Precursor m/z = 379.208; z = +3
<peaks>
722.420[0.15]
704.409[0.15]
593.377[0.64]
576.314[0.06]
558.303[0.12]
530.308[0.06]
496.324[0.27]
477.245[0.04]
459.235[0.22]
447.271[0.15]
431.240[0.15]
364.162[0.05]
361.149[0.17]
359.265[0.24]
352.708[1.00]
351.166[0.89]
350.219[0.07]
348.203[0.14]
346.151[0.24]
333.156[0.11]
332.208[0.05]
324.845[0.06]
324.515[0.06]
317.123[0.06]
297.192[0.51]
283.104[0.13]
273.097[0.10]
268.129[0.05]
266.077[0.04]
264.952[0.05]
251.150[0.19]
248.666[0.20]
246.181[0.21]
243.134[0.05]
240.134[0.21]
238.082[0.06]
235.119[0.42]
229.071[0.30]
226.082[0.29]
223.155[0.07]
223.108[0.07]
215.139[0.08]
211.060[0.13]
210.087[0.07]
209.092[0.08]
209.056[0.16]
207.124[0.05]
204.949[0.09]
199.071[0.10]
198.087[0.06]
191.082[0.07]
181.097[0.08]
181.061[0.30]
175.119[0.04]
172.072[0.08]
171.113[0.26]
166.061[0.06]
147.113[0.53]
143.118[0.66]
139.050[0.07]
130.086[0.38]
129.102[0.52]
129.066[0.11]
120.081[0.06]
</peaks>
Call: ENGLEPHLVK
Confidence in the match: 99%
Could also be: nothing close
Source protein: Serine-protein kinase ATM (ATM, Q13315)
Annotated peaks:
ion	m/z
y1-H2O	129.102
y1-NH3	130.086
y1	147.113
b2-H2O	226.082
y2	246.181
y4²⁺	248.666
b3-H2O	283.104
y5²⁺	297.192
EPH-H2O internal	346.151
PHL internal	348.203
HLV internal	350.219
y6-H2O²⁺	352.708
y3	359.265
EPH internal	364.162
PHLV internal	447.271
LEPH internal	477.245
y4	496.324
y5	593.377
y6-H2O	704.409
y6	722.420

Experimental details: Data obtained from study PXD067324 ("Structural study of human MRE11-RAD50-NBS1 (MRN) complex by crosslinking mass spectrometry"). Sample: Homo sapiens. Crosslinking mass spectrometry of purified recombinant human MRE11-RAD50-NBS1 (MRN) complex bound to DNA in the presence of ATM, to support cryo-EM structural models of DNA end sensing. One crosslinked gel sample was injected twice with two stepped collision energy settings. Recorded for this sample: material: purified recombinant MRN complex with ATM and DNA; strain: Expi293F (expression host); treatment: BS3 crosslinking with 80 bp dsDNA, ATP and ATM; extract: in-gel trypsin digest. The proteins underwent trypsin digestion. Source instrument: Orbitrap Exploris 480. Processing: isotope clusters collapsed and converted to charge 1; other peaks left as measured.